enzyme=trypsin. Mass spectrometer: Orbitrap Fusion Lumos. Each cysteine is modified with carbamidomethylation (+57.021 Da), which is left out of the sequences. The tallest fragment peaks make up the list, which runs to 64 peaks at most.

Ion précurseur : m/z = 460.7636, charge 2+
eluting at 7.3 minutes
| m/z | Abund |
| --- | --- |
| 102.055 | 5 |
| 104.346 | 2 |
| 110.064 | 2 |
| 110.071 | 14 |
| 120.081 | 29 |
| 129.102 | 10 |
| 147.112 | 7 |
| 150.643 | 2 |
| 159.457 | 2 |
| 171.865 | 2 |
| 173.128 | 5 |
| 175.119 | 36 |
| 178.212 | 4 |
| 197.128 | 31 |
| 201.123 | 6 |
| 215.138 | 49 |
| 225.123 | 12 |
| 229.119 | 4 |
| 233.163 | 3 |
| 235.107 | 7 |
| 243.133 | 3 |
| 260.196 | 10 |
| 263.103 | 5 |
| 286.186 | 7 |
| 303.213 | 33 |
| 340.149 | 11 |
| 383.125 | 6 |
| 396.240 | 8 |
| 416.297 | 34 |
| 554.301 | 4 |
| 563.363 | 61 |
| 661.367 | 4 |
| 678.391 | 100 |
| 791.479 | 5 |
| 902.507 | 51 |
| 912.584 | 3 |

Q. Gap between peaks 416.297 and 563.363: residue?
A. Difference 147.066, in line with phenylalanine (F) (residue mass 147.068).

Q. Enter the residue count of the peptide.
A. It has 7 residues.

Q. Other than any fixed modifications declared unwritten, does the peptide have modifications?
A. No, none to report.

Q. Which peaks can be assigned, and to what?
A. y1 +R at 175.119, y2 +K at 303.213, y3 +I at 416.297, y4 +F at 563.363, y5 +D at 678.391, y6 +L at 791.479, y6++ at 396.240, b2 +EL at 243.133, y2-NH3 at 286.186, y5-NH3 at 661.367, b2-H2O at 225.123, b3-H2O at 340.149, a1 at 102.055, a2 at 215.138, internal LD-CO at 201.123, internal LD at 229.119, internal DF-CO at 235.107, internal DF at 263.103, imm F at 120.081

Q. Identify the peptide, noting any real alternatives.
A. ELDFIKR, 99%

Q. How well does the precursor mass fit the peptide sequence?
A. Calculated m/z 460.7636 implies an error of -0.1 ppm.

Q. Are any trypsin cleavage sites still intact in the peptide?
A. 1, located after K6.

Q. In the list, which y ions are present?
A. y1, y2, y3, y4, y5 and y6.

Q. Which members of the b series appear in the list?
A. b2.